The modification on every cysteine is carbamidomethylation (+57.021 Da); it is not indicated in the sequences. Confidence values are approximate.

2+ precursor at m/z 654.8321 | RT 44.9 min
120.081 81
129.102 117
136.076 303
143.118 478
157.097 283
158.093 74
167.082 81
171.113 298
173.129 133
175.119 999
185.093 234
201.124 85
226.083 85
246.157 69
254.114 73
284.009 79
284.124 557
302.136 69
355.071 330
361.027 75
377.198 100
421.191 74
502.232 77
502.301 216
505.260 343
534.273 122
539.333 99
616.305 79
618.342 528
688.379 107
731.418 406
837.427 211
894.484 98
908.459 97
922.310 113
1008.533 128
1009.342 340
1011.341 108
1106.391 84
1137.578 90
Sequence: AVENYLIQMAR at M+1 - 85%
Modified residues: none; Monoisotopic mass: 1306.6704 Da; Bonds covered: 9 of 10; Protein's organism: Homo sapiens; Order taken from the database: A1-V2
What each peak is:
120.081 81 ?
129.102 117 ?
136.076 303 Imm-Y
143.118 478 a2
157.097 283 ?
158.093 74 y1-NH3
167.082 81 ?
171.113 298 b2
173.129 133 ?
175.119 999 y1
185.093 234 ?
201.124 85 ?
226.083 85 ?
246.157 69 y2
254.114 73 ?
284.009 79 ?
284.124 557 ?
302.136 69 ?
355.071 330 ?
361.027 75 ?
377.198 100 y3
421.191 74 ?
502.232 77 ?
502.301 216 ?
505.260 343 y4
534.273 122 ?
539.333 99 ?
616.305 79 ?
618.342 528 y5
688.379 107 ?
731.418 406 y6
837.427 211 ?
894.484 98 y7
908.459 97 ?
922.310 113 ?
1008.533 128 y8
1009.342 340 ?
1011.341 108 ?
1106.391 84 ?
1137.578 90 y9

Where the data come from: The analysed material came from Homo sapiens. The peptides come from proteins digested with trypsin. Precursors were fragmented using HCD.